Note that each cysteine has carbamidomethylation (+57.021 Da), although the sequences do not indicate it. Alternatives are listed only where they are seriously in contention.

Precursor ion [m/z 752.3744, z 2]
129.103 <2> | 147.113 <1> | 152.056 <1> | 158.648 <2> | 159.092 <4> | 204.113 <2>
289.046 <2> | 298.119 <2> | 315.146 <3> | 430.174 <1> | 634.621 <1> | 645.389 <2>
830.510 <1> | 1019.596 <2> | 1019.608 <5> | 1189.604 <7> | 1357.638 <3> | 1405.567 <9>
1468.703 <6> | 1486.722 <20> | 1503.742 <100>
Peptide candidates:
#1 WQDEDGKKQLEK, 0.90
Chemical formula: C65H102N18O23
Error: -1.5 ppm
Measured neutral mass: 1502.734 Da
Order not shown by the fragments: W1-Q2, E4-D5, G6-K7, K8-E11
Annotation: precursor+ 1503.742, y10+ 1189.604, imm(W) 159.092, b11+ 1357.638, b2+ 315.146, b2-NH3+ 298.119, y1-H2O+ 129.103, y5+ 645.389, y1+ 147.113, b3+ 430.174, y7+ 830.510

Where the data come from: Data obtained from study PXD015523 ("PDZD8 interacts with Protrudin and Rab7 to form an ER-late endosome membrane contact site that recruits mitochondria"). The biological material was derived from Homo sapiens. Sample conditions: strain: HCT116; material: cells; treatment: DSP crosslinking; extract: immunoprecipitation, on-bead tryptic digest. Protease used: trypsin. Instrument of acquisition: Q Exactive Plus. Note that fragments of known charge are reported as if singly charged.